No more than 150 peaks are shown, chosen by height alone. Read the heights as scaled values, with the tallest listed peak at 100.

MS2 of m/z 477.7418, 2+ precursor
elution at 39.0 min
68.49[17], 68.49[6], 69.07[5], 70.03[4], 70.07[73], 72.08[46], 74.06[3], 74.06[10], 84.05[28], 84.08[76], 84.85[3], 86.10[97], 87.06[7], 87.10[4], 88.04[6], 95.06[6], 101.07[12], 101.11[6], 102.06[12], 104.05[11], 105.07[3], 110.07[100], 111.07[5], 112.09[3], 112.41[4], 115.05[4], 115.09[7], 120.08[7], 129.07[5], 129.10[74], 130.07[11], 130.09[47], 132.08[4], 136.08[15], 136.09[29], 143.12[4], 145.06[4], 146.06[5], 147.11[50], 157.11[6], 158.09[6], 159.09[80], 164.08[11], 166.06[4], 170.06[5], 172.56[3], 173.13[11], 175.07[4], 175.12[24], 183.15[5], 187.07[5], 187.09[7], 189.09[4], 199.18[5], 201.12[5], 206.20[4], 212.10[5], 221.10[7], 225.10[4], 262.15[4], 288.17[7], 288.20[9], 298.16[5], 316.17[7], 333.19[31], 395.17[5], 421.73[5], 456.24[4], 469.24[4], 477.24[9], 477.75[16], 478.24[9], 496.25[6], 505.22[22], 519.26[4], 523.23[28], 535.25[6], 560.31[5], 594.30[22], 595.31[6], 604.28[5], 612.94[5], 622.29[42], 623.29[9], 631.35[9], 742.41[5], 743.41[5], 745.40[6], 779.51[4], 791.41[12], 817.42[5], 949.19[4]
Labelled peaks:
  147.11 y1
  333.19 y2
  791.41 y7
  164.08 b1
  221.10 b2
  395.17 b4
  523.23 b5
  622.29 b6
  129.10 y1-H2O
  130.09 y1-NH3
  316.17 y2-NH3
  505.22 b5-H2O
  604.28 b6-H2O
  136.09 a1
  594.30 a6
  477.75 precursor^2
  145.06 internal GS
  175.07 internal SS
  72.08 Imm-V
  84.05 Imm-Q-NH3
  84.08 Imm-K-NH3
  101.07 Imm-Q
  101.11 Imm-K
  110.07 Imm-H
  159.09 Imm-W
  111.07 Imm-H iso1
  595.31 a6 iso1
  623.29 b6 iso1
Assignment: (+26)-HGSSQVWK
Confidence: 90%
Modified residues: an acetaldehyde adduct on the N-terminus
Calculated mass: 953.4719 Da
Precursor neutral mass: 953.469 Da
Residues the ladder does not order: none

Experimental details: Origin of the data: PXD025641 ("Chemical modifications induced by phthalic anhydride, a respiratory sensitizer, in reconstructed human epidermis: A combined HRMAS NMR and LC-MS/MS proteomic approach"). The sample comes from Homo sapiens. The peptides result from digestion with trypsin. The measurements were made on Q Exactive HF.